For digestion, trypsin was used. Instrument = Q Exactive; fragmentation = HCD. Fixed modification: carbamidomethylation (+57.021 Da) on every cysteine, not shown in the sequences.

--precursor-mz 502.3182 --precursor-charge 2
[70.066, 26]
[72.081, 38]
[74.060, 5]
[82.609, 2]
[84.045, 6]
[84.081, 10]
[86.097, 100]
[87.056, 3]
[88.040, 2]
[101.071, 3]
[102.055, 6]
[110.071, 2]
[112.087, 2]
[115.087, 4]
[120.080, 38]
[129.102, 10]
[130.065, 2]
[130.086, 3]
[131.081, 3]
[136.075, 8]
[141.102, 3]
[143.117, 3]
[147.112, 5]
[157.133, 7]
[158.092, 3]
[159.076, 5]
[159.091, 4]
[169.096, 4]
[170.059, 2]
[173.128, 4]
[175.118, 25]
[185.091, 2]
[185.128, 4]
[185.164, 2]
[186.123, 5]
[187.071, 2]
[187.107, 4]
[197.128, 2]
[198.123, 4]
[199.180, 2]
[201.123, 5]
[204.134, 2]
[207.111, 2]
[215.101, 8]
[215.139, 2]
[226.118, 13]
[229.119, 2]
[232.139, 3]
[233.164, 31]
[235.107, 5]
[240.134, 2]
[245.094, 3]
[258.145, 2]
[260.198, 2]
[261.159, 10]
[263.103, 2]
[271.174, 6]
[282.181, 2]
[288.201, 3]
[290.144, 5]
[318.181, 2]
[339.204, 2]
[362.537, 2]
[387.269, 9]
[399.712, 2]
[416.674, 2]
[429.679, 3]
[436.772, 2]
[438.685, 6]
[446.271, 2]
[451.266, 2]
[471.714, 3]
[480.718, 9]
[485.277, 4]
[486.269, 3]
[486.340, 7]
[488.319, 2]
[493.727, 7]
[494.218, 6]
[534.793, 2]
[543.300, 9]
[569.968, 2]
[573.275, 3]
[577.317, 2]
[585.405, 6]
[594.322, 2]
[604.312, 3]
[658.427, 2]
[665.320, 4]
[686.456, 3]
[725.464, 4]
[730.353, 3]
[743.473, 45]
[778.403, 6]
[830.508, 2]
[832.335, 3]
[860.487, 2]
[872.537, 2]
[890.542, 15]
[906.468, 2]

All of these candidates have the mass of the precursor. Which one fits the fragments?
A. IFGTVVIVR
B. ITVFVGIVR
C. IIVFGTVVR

A, that is, IFGTVVIVR.

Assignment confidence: 95%
Ion assignments:
72.081,imm(V)
74.060,imm(T)
86.097,imm(L/I)
112.087,imm(R-NH3)
120.080,imm(F)
131.081,int(GT-CO)
158.092,y1-NH3+
159.076,int(GT)
173.128,int(TV-CO)
175.118,y1+
201.123,int(TV)
233.164,a2+
240.134,int(GTV-H2O)
258.145,int(GTV)
261.159,b2+
318.181,b3+
387.269,y3+
436.772,y8-H2O++
486.340,y4+
585.405,y5+
686.456,y6+
725.464,y7-H2O+
743.473,y7+
872.537,y8-H2O+
890.542,y8+